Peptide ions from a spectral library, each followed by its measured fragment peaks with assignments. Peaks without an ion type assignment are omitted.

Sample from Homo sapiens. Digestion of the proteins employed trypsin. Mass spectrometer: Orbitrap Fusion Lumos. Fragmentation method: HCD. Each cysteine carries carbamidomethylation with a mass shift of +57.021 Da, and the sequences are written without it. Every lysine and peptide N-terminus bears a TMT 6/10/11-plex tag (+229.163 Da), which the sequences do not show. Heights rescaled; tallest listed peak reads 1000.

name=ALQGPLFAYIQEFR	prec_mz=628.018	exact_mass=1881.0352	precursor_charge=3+
Mass         rel. int.    label
--------------------------------------
120.080      747          immonium F
136.075      342          immonium Y
155.081      103          internal GP
175.118      406          y1
230.169      287          whole tag
268.163      78           internal GPL
301.207      67           b1
322.188      160          y2
414.292      163          b2
451.226      67           y3
542.350      237          b3
579.288      295          y4
599.370      1000         b4
692.370      312          y5
696.419      72           b5
781.511      164          a6
809.507      659          b6
855.433      527          y6
926.469      435          y7
956.584      70           b7
1027.602     111          b8
1073.533     264          y8
END
Conf.: 99%